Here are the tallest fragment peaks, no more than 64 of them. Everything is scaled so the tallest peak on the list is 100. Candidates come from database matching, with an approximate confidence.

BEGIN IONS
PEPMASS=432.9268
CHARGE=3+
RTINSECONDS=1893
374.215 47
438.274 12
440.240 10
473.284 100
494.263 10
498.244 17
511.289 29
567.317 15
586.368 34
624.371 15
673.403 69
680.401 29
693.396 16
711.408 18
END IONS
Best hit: DKPVALSIVQAR
Est. probability: 0.90
Mods: none
Monoisotopic mass: 1295.7561 Da
Matched intensity: 80%
Cleavages seen: 5 of 11
Observed mass: 1295.759 Da
Order not shown by the fragments: D1-A5, Q10-R12
Ions assigned:
  374.215 y3
  473.284 y4
  494.263 b5-NH3
  511.289 b5
  586.368 y5
  624.371 b6
  673.403 y6
  693.396 b7-H2O
  711.408 b7

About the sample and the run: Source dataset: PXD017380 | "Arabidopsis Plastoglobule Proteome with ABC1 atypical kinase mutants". Sample species: Arabidopsis thaliana. Experimental condition: strain: Col-0; time: 2.5 weeks growth; medium: soil, 16 hour photoperiod. Cleavage enzyme: trypsin. The peptides were measured on Q Exactive.